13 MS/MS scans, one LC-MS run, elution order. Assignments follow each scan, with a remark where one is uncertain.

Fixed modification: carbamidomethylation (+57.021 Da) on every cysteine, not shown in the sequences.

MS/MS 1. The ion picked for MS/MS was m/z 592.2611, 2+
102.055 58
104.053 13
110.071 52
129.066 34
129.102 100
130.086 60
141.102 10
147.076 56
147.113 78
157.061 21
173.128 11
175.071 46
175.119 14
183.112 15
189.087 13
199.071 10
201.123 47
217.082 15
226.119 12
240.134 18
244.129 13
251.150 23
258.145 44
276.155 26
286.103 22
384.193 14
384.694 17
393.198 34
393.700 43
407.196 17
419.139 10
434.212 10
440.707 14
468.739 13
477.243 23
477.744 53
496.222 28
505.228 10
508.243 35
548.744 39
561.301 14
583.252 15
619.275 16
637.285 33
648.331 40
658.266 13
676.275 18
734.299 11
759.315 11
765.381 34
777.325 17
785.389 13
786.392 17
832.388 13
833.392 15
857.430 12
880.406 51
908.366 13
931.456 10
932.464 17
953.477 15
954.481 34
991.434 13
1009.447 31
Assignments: 147.11 y1 +K | 276.16 y2 +E | 407.20 y3 +M | 508.24 y4 +T | 637.29 y5 +E | 765.38 y6 +K | 880.41 y7 +D | 440.71 y7^2 | 1009.45 y8 +E | 505.23 y8^2 | 548.74 y9^2 +S | 175.07 b2 +SS | 419.14 b4 +ED | 676.28 b6 +KE | 777.33 b7 +T | 908.37 b8 +M | 129.10 y1-H2O | 130.09 y1-NH3 | 258.15 y2-H2O | 619.28 y5-H2O | 991.43 y8-H2O | 496.22 y8-H2O^2 | 157.06 b2-H2O | 286.10 b3-H2O | 658.27 b6-H2O | 759.32 b7-H2O | 147.08 a2 | 583.25 parent-H2O^2 | 189.09 int. SE-CO | 199.07 int. SE-H2O | 217.08 int. SE | 244.13 int. DK | 102.06 E immonium | 104.05 M immonium
Match: SSEDKETMEK
Est. probability: 0.99
Calculated monoisotopic mass: 1182.5074 Da
Termini: one end was not made by the enzyme
Order not fixed by the main ion series: none

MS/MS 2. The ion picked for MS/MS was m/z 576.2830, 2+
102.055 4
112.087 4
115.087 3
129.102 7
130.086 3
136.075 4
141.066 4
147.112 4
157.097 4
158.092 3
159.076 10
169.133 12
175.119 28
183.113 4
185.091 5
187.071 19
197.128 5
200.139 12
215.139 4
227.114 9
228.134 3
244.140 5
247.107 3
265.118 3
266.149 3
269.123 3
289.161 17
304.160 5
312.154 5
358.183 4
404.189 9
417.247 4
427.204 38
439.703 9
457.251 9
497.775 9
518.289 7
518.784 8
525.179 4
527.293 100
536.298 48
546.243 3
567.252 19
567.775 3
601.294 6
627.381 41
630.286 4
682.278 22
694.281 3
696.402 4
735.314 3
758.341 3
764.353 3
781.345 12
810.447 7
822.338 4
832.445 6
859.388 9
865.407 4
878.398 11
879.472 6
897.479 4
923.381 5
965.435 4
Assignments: none
Match: not identified

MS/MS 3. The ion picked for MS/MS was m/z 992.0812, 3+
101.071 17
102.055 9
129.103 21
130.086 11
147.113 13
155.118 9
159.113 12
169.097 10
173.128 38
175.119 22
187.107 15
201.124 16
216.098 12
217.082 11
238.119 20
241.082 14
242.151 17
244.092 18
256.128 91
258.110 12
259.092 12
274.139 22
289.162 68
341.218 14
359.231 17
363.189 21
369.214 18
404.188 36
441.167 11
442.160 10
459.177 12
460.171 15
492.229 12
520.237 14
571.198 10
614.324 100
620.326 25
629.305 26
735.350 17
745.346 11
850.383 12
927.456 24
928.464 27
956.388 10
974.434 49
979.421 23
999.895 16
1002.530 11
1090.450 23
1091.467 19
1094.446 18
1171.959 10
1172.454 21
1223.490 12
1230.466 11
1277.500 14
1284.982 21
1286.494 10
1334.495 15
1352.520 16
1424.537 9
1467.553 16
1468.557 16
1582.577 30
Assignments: 147.11 y1 +K | 363.19 y3 +SE | 492.23 y4 +E | 620.33 y5 +K | 735.35 y6 +D | 850.38 y7 +D | 979.42 y8 +E | 1094.45 y9 +D | 1223.49 y10 +E | 1352.52 y11 +E | 1467.55 y12 +D | 1582.58 y13 +D | 956.39 y16^2 +TDI | 999.90 y17^2 +S | 1171.96 y20^2 +SQE | 187.11 b2 +VS | 274.14 b3 +S | 974.43 b9 | 129.10 y1-H2O | 130.09 y1-NH3 | 1284.98 y22-NH3^2 | 169.10 b2-H2O | 256.13 b3-H2O | 369.21 b4-H2O | 159.11 a2 | 460.17 int. DSQE | 101.07 Q immonium | 102.06 E immonium | 1172.45 y20^2 iso1 | 1468.56 y12 iso1
Match: VSSIQDSQESTDIDDEEDEDDKESEK at M+2
Est. probability: 0.98
Calculated monoisotopic mass: 2971.2062 Da
Order not fixed by the main ion series: V1-S2, I4-D6, S7-E9, T11-I13, S24-E25

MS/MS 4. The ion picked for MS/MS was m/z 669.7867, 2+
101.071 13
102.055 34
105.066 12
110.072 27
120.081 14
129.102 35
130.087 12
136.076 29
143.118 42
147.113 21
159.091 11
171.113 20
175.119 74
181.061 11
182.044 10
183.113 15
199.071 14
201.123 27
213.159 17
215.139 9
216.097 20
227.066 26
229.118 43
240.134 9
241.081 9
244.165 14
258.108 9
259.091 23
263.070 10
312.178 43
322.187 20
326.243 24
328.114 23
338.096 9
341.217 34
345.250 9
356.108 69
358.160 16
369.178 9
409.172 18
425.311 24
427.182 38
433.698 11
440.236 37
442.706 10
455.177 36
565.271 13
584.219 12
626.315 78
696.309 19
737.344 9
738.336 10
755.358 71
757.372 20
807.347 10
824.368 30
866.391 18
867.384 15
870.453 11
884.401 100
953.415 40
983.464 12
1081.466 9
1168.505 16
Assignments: 175.12 y1 +R | 312.18 y2 +H | 440.24 y3 +Q | 626.32 y4 +W | 755.36 y5 +E | 884.40 y6 +E | 442.71 y6^2 | 983.46 y7 +V | 227.07 b2 +ED[Dehydrated] | 356.11 b3 +E | 455.18 b4 +V | 584.22 b5 +E | 737.34 y5-H2O | 738.34 y5-NH3 | 369.18 y5-H2O^2 | 866.39 y6-H2O | 433.70 y6-H2O^2 | 338.10 b3-H2O | 102.06 a1 | 199.07 a2 | 328.11 a3 | 427.18 a4 | 201.12 int. EV-CO | 229.12 int. EV | 241.08 int. EE-H2O | 259.09 int. EE | 358.16 int. EVE | 101.07 Q immonium | 110.07 H immonium | 159.09 W immonium
Match: ED[Dehydrated]EVEEWQHR
Est. probability: 0.60
Alternatives: E[Dehydrated]DEVEEWQHR 0.15; EDE[Dehydrated]VEEWQHR 0.15

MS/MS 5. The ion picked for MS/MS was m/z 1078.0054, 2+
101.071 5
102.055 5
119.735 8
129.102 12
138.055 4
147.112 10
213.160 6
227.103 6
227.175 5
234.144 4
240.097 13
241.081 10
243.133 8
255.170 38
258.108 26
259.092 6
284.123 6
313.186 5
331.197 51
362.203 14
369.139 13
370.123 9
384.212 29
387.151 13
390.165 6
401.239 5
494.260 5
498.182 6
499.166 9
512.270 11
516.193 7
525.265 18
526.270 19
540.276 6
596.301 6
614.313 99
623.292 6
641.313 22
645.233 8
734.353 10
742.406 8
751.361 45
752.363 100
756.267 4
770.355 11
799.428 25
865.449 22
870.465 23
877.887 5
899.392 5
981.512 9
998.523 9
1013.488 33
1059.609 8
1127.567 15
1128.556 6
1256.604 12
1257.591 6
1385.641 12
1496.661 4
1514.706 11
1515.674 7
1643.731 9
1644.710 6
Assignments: 147.11 y1 +K | 234.14 y2 +S | 331.20 y3 +P | 614.31 y6 +PGE | 742.41 y7 +K | 799.43 y8 +G | 870.47 y9 +A | 998.52 y10 +Q | 1127.57 y11 +E | 1256.60 y12 +E | 1385.64 y13 +E | 1514.71 y14 +E | 1643.73 y15 +E | 255.17 b2 +[Formyl]-IL | 384.21 b3 +E | 512.27 b4 +Q | 641.31 b5 +E | 770.36 b6 +E | 899.39 b7 +E | 129.10 y1-H2O | 313.19 y3-H2O | 596.30 y6-H2O | 877.89 y16-NH3^2 | 494.26 b4-H2O | 227.18 a2 | 227.10 int. EP | 240.10 int. EQ-H2O | 241.08 int. EE-H2O | 243.13 int. LE | 258.11 int. EQ | 259.09 int. EE | 284.12 int. PGE | 369.14 int. EQE-H2O | 387.15 int. EQE | 516.19 int. EQEE | 101.07 Q immonium | 102.06 E immonium
Match: [Formyl]-ILEQEEEEEQAGKPGEPSK
Est. probability: 0.85
Alternatives: none of these 0.15
Calculated monoisotopic mass: 2153.9964 Da
Order not fixed by the main ion series: I1-L2, P14-E16

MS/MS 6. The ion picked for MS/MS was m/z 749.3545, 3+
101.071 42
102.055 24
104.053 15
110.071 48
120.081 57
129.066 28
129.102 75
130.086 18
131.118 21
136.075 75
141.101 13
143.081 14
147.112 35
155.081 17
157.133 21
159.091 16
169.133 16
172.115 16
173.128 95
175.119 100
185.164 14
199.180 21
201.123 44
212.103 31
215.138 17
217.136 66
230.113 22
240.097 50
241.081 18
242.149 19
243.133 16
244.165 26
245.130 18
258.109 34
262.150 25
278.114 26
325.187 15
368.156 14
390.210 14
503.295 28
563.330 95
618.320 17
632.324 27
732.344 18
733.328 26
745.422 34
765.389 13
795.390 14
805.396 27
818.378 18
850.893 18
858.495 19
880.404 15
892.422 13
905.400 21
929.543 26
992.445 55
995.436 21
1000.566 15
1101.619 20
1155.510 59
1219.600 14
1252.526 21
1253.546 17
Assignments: 147.11 y1 +K | 503.30 y4 +EAR | 632.32 y5 +E | 745.42 y6 +L | 858.50 y7 +L | 929.54 y8 +A | 1000.57 y9 +A | 1101.62 y10 +T | 258.11 b2 +Q[Deamidated]Q | 129.10 y1-H2O | 130.09 y1-NH3 | 240.10 b2-H2O | 241.08 b2-NH3 | 368.16 b3-H2O | 102.06 a1 | 230.11 a2 | 101.07 Q immonium
Match: Q[Deamidated]QQEEDEQETAALLEEARK
Est. probability: 0.45
Alternatives: QQ[Deamidated]QEEDEQETAALLEEARK 0.40; none of these 0.15

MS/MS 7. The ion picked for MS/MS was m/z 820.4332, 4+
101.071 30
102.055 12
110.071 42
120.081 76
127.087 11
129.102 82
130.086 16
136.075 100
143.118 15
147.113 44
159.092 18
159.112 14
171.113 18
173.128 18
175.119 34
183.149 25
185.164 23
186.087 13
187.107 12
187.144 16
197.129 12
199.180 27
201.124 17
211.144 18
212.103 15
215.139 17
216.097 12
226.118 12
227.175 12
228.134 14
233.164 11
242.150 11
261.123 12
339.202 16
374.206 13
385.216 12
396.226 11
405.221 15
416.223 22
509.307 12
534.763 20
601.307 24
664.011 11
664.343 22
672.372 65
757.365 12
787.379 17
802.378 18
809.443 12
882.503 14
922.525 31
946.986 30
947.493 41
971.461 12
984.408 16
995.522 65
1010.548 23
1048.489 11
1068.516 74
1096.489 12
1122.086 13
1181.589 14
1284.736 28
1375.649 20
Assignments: 175.12 y1 +R | 416.22 y4 +PGS | 601.31 y6 +GQ | 971.46 y9 +NQQ | 1068.52 y10 +P | 534.76 y10^2 | 1181.59 y11 +I | 946.99 y18^2 | 995.52 y19^2 +P | 664.01 y19^3 | 261.12 b2 +YP | 374.21 b3 +L | 672.37 b6 +LGQ | 882.50 b8 +PL | 1010.55 b9 +Q | 339.20 int. QPL | 396.23 int. LGQP | 405.22 int. GHIP | 509.31 int. PLLGQ | 101.07 Q immonium | 110.07 H immonium | 136.08 Y immonium | 664.34 y19^3 iso1 | 947.49 y18^2 iso1
Match: YPLLGQPLQYNPPAVLHGHIPNQQGQPGSR at M+2
Est. probability: 0.85
Alternatives: none of these 0.15
Calculated monoisotopic mass: 3275.6952 Da
Order not fixed by the main ion series: Y1-P2, L4-Q6, P7-L8, Y10-N11, P13-H19, N22-Q24, G25-Q26, P27-S29

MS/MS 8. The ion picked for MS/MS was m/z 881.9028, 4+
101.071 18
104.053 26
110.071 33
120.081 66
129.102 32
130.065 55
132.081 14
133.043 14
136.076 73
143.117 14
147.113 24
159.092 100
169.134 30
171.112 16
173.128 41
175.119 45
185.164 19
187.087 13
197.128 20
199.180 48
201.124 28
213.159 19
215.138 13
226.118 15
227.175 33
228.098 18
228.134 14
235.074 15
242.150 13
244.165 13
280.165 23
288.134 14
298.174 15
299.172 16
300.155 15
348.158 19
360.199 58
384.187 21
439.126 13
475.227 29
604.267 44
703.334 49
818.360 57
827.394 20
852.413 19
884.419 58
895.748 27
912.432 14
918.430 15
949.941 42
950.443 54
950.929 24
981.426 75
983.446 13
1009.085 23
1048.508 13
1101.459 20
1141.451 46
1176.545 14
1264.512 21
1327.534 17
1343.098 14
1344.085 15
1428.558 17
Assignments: 175.12 y1 +R | 360.20 y3 +GQ | 475.23 y4 +D | 604.27 y5 +E | 703.33 y6 +V | 818.36 y7 +D | 981.43 y8 +Y | 1141.45 y9 +C | 1327.53 y10 +W | 235.07 b2 +SM[Oxidation] | 348.16 b3 +L | 827.39 b13^2 | 884.42 b14^2 +N | 949.94 b15^2 +M | 1344.09 b21-H2O^2 | 169.13 int. PV-CO | 173.13 int. VT-CO | 185.16 int. IV-CO | 197.13 int. PV | 199.18 int. LL-CO | 201.12 int. VT | 213.16 int. IV | 227.18 int. LL | 228.13 int. LN | 280.17 int. PVT-H2O | 288.13 int. TW | 298.17 int. PVT | 439.13 int. CYD | 101.07 Q immonium | 104.05 M immonium | 110.07 H immonium | 133.04 C(cam) immonium | 136.08 Y immonium | 159.09 W immonium | 950.44 b15^2 iso1
Match: SM[Oxidation]LLNYQHHWIVDNMPVTWCYDVEDGQR at M+2
Est. probability: 0.99
Calculated monoisotopic mass: 3521.5591 Da
Order not fixed by the main ion series: S1-M2, L4-D13, P16-T18, G26-Q27

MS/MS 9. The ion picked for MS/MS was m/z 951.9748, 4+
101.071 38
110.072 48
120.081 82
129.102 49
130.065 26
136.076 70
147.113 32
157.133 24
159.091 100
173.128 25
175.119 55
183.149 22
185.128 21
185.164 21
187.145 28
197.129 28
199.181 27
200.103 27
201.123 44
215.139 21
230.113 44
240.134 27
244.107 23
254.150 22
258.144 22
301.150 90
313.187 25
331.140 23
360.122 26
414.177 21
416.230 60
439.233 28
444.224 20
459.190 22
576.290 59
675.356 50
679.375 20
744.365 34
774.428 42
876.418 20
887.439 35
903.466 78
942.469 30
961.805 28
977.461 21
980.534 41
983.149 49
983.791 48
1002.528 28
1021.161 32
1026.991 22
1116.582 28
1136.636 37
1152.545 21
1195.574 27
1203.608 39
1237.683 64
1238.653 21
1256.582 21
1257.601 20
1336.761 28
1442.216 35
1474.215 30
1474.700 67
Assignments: 175.12 y1 +R | 439.23 y3 +TY | 576.29 y4 +H | 675.36 y5 +V | 774.43 y6 +V | 903.47 y7 +E | 1002.53 y8 +V | 1116.58 y9 +N | 1203.61 y10 +S | 1026.99 y17^2 | 1195.57 y20^2 +SHL | 1474.22 y25^2 | 983.15 y25^3 | 201.12 b2 +IS | 258.14 b3 +G | 444.22 b4 +W | 744.37 b7 +TQA | 240.13 b3-H2O | 173.13 a2 | 416.23 a4 | 157.13 int. AL-CO | 185.13 int. AL | 200.10 int. QA | 230.11 int. TQ | 244.11 int. GW | 301.15 int. TQA | 313.19 int. QAL | 331.14 int. SGW | 360.12 int. PDM[Oxidation] | 459.19 int. PDM[Oxidation]V | 101.07 Q immonium | 110.07 H immonium | 120.08 F immonium | 136.08 Y immonium | 159.09 W immonium
Match: ISGWTQALPDM[Oxidation]VVSHLFGKEEMQSNVEVVHTYR at M+1
Est. probability: 0.95
Calculated monoisotopic mass: 3802.8447 Da
Order not fixed by the main ion series: I1-S2, T5-A7, P9-V13, S14-L16, F17-Q23, T31-Y32

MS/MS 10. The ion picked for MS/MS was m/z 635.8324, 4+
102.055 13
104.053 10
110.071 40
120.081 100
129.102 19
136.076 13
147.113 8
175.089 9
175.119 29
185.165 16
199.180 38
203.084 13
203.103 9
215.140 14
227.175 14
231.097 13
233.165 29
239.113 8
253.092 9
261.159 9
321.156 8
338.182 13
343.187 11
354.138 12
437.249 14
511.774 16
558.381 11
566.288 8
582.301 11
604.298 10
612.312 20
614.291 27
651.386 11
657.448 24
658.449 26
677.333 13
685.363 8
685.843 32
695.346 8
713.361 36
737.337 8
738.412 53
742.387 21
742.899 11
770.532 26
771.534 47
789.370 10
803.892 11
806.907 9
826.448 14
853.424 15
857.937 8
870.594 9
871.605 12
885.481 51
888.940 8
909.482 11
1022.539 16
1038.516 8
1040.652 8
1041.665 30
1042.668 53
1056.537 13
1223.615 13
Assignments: 175.12 y1 +R | 338.18 y2 +Y | 437.25 y3 +V | 651.39 y5 +TL | 738.41 y6 +S | 885.48 y7 +F | 1022.54 y8 +H | 511.77 y8^2 | 1223.62 y10 +SN | 612.31 y10^2 | 685.84 y11^2 +F | 742.39 y12^2 +L | 806.91 y13^2 +E | 261.16 b2 +FL | 614.29 b5 +THD | 713.36 b6 +V | 826.45 b7 +L | 1056.54 b9 +TE | 321.16 y2-NH3 | 677.33 y11-NH3^2 | 695.35 b6-H2O | 909.48 b8-H2O | 1038.52 b9-H2O | 233.17 a2 | 685.36 a6 | 203.10 int. TE-CO | 215.14 int. LT | 231.10 int. TE | 239.11 int. TH | 253.09 int. HD | 354.14 int. THD | 102.06 E immonium | 110.07 H immonium | 120.08 F immonium | 136.08 Y immonium
Match: FLTHDVLTELFSNHFSTLVYR at M+1
Est. probability: 0.99
Calculated monoisotopic mass: 2538.2907 Da
Order not fixed by the main ion series: F1-L2, T3-D5, S12-N13, T17-L18

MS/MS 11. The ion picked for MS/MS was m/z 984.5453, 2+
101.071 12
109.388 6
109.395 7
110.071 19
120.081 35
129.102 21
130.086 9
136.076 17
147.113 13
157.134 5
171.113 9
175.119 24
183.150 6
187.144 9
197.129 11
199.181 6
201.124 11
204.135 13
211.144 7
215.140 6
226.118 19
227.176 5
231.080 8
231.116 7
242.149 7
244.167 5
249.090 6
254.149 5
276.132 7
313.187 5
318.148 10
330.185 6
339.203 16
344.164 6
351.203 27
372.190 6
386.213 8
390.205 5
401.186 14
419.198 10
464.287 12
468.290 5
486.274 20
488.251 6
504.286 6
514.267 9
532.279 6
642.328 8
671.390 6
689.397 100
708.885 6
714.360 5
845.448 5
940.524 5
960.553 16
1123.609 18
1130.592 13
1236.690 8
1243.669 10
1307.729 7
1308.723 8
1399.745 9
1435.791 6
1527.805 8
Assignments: 147.11 y1 +K | 204.14 y2 +G | 351.20 y3 +F | 464.29 y4 +I | 689.40 y6 +PQ | 960.55 y9 +GTI | 1123.61 y10 +Y | 1236.69 y11 +L | 1307.73 y12 +A | 1435.79 y13 +Q | 171.11 b2 +GL | 318.15 b3 +M[Oxidation] | 419.20 b4 +T | 532.28 b5 +L | 129.10 y1-H2O | 130.09 y1-NH3 | 254.15 b3-CH4SO | 401.19 b4-H2O | 514.27 b5-H2O | 642.33 b6-H2O | 504.29 a5 | 183.15 int. IP-CO | 187.14 int. TL-CO | 197.13 int. TL-H2O | 211.14 int. IP | 215.14 int. TL | 226.12 int. PQ | 231.08 int. M[Oxidation]T-H2O | 242.15 int. LQ | 249.09 int. M[Oxidation]T | 313.19 int. LQA | 339.20 int. IPQ | 486.27 int. PQIF | 101.07 Q immonium | 120.08 F immonium | 136.08 Y immonium | 1308.72 y12 iso1
Match: GLM[Oxidation]TLQALYGTIPQIFGK at M+1
Est. probability: 0.99
Calculated monoisotopic mass: 1966.0598 Da
Order not fixed by the main ion series: G1-L2, G10-I12, P13-Q14

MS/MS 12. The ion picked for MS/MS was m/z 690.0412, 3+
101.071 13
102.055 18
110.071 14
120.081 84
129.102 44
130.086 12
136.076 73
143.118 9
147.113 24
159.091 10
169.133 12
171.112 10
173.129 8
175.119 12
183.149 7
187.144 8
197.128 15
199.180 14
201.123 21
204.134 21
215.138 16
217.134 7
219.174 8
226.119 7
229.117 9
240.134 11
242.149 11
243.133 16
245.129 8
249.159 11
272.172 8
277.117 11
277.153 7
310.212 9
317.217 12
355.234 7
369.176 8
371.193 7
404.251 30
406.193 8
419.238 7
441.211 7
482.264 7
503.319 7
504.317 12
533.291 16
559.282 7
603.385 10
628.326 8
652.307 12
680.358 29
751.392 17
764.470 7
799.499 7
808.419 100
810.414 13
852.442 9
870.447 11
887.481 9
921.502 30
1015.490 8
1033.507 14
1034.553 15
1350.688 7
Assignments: 147.11 y1 +K | 204.13 y2 +G | 317.22 y3 +L | 404.25 y4 +S | 533.29 y5 +E | 680.36 y6 +F | 751.39 y7 +A | 808.42 y8 +G | 921.50 y9 +L | 628.33 b5 | 870.45 b7 +LE | 1033.51 b8 +Y | 129.10 y1-H2O | 130.09 y1-NH3 | 240.13 b2-H2O | 369.18 b3-H2O | 482.26 b4-H2O | 852.44 b7-H2O | 1015.49 b8-H2O | 102.06 a1 | 143.12 int. LG-CO | 171.11 int. LG | 173.13 int. SL-CO | 201.12 int. SL | 215.14 int. EL-CO | 242.15 int. LQ | 243.13 int. EL | 249.16 int. YL-CO | 277.12 int. FE | 277.15 int. YL | 355.23 int. LQL | 371.19 int. ELQ | 406.19 int. LEY | 101.07 Q immonium | 120.08 F immonium | 136.08 Y immonium
Match: EKELQLEYLLGAFESLGK at M+1
Est. probability: 0.99
Calculated monoisotopic mass: 2066.0936 Da
Order not fixed by the main ion series: E1-Q5, L6-E7

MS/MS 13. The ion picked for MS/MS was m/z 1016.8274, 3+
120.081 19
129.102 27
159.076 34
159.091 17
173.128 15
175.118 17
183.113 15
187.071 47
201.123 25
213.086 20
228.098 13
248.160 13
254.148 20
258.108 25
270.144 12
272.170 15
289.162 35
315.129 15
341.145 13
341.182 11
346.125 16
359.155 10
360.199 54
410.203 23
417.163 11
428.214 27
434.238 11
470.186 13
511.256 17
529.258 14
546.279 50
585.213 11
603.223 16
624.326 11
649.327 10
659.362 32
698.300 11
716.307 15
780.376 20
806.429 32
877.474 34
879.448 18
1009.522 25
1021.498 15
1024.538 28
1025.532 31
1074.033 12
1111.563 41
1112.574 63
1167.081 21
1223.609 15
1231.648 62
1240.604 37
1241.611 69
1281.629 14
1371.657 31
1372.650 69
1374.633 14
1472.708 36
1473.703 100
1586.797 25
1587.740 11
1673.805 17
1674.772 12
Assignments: 248.16 y2 +TK | 434.24 y3 +W | 649.33 y5 +NT | 780.38 y6 +M | 1021.50 y9 +AAV | 511.26 y9^2 | 1231.65 y11 +PI | 1009.52 y19^2 | 1074.03 y20^2 +E | 1167.08 y21^2 +W | 1223.61 y22^2 +L | 187.07 b2 +N[Deamidated]A | 258.11 b3 +A | 359.16 b4 +T | 603.22 b6 +ED | 716.31 b7 +L | 129.10 y1-H2O | 341.15 b4-H2O | 470.19 b5-H2O | 585.21 b6-H2O | 698.30 b7-H2O | 159.08 a2 | 315.13 int. ENA | 346.13 int. TED | 417.16 int. ATED | 428.21 int. LENA | 159.09 W immonium
Match: N[Deamidated]AATEDLWESLENASGKPIAAVMNTWTK
Est. probability: 0.98
Calculated monoisotopic mass: 3047.4546 Da
Order not fixed by the main ion series: N1-A2, E5-D6, S10-K17, P18-I19, A20-V22, N24-T25, T27-K28

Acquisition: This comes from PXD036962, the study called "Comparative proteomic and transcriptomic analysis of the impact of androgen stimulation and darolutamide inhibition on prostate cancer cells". The sample is from Homo sapiens. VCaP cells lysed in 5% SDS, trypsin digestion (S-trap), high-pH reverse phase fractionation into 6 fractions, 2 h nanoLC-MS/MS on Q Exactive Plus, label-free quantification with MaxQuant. Sample conditions: strain: VCaP; material: prostate cancer cell line. The peptides come from proteins digested with trypsin. MS2 spectra: HCD, acquired on Q Exactive Plus.